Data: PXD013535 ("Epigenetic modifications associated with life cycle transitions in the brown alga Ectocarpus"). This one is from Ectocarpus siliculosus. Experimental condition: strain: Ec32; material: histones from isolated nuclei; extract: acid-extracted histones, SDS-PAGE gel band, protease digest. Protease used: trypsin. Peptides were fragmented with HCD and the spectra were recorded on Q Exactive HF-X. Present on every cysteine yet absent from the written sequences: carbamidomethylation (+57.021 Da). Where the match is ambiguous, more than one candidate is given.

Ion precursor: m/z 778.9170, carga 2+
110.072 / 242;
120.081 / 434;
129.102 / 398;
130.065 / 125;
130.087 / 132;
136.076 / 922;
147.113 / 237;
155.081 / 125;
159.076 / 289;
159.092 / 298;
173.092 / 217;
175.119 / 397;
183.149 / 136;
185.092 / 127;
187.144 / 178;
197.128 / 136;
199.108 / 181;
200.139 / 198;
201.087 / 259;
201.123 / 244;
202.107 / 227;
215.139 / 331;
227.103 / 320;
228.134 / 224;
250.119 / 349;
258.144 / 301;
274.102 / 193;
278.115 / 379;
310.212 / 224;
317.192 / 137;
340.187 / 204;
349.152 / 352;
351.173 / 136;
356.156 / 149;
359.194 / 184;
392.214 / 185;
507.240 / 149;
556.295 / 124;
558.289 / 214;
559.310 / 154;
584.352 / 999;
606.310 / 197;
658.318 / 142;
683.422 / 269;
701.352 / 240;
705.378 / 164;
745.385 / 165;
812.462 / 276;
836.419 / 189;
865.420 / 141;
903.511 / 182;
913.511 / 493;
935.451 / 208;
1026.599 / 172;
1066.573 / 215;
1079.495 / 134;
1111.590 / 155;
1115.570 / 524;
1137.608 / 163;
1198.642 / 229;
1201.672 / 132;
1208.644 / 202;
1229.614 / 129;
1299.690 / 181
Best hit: SAVTGDLTEVPGIAAR (99%)
Molecular formula: C66H113N19O24 | Calculated monoisotopic mass: 1555.8206 Da | Matched intensity: 27% | Bonds covered: 10 of 15 | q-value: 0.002 | Protein match: Uncharacterized protein (Esi_0002_0150, D7FQ44) | Protein positions: 24-39 | Neutral mass: 1555.819 Da | Order not shown by the fragments: S1-A2, G5-D6, P11-I13
Annotated peaks: 175.119: y1, 317.192: y3, 584.352: y6, 683.422: y7, 812.462: y8, 913.511: y9, 1026.599: y10, 1198.642: y12, 1299.690: y13, 159.076: b2, 258.144: b3, 359.194: b4, 745.385: b8, 274.102: int(TGD)